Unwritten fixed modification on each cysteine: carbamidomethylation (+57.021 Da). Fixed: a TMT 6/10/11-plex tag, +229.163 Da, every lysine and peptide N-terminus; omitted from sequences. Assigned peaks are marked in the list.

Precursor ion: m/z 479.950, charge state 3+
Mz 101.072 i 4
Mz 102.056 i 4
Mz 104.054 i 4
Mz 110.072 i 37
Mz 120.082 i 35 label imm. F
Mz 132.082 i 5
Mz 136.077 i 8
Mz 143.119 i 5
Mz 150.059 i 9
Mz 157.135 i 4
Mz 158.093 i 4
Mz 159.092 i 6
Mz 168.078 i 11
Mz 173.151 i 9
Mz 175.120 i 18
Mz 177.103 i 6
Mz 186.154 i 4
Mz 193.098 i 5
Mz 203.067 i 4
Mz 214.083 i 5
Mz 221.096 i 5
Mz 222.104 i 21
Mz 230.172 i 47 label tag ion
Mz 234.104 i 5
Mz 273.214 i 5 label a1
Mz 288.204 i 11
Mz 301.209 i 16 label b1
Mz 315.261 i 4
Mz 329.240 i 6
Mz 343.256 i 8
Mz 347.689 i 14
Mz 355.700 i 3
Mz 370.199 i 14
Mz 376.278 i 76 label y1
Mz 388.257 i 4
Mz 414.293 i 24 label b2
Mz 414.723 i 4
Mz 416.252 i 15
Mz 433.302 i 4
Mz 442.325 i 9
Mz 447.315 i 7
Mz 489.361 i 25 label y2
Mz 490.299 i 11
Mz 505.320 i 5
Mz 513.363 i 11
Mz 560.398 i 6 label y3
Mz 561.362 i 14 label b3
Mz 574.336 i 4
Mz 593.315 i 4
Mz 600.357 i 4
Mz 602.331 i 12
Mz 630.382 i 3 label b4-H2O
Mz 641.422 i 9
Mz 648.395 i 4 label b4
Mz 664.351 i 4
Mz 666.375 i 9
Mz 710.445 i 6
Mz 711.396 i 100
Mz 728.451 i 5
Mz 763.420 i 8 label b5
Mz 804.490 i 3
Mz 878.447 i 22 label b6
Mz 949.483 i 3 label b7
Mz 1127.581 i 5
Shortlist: {"ALFSDDAIK": 0.99}
Modified residues: only the fixed ones | Elemental formula: C60[13C]8H110N12[15N]2O19 | Monoisotopic mass: 1436.8281 Da | Backbone bonds with an ion: 8 of 8 | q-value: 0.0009 | Protein's organism: Cupriavidus necator

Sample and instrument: The origin of the sample is Cupriavidus necator H16. Cells lysed in urea or heated over a 30–100 °C gradient then lysed; tryptic digestion, TMT-10plex labelling for thermal profiling; nano-LC C18, 300 min gradient; Q Exactive positive mode, top-12 DDA HCD; MaxQuant search. Conditions of this sample: strain: H16; material: cells. Enzyme: trypsin. Acquisition instrument: Q Exactive. Processing: isotope clusters collapsed and converted to charge 1; other peaks left as measured.